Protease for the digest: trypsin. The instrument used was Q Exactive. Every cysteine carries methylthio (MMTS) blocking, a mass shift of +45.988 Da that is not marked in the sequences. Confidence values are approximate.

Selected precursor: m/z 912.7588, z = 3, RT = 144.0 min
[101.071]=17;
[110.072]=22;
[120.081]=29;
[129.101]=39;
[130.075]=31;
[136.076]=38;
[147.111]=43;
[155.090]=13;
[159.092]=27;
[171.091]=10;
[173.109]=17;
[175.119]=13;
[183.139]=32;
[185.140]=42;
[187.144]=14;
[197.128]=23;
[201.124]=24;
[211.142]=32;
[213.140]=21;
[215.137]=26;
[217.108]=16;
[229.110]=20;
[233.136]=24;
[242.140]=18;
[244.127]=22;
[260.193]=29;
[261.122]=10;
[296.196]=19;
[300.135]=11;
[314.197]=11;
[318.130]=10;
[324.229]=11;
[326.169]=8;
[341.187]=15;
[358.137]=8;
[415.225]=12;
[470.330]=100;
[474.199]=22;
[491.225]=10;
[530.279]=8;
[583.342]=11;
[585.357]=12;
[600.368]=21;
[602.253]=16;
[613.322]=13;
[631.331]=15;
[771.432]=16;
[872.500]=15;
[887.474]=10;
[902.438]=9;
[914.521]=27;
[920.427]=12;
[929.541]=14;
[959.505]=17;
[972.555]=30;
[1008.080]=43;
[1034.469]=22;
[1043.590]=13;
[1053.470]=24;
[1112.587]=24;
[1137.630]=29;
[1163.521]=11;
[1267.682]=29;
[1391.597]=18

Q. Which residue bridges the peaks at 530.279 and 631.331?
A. They sit 101.052 apart, and that matches threonine (T) (residue mass 101.048).

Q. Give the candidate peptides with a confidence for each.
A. LTVTDTPGFGDQINNENCWDPIIK
Chance of being right: 99%

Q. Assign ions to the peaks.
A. 147.111 is y1, 260.193 is y2, 187.144 is y3 2+, 470.330 is y4, 585.357 is y5, 771.432 is y6, 920.427 is y7, 1034.469 is y8, 1163.521 is y9, 1391.597 is y11, 1053.470 is y18 2+, 215.137 is b2, 530.279 is b5, 631.331 is b6, 129.101 is y1-H2O, 197.128 is b2-H2O, 296.196 is b3-H2O, 613.322 is b6-H2O, 318.130 is int. TDT, 326.169 is int. DPI, 602.253 is int. PGFGDQ, 101.071 is immonium Q, 120.081 is immonium F, 159.092 is immonium W

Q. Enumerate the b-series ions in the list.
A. b2, b5 and b6.

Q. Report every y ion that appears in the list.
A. y1, y2, y3, y4, y5, y6, y7, y8, y9, y11 and y18.

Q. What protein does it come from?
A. Septin 12 (SEPTIN12, A0A8V0ZC31), residues 422 to 445.

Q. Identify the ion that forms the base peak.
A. Peak at m/z 470.330, assigned y4: the last 4 residues (PIIK), charge 1+.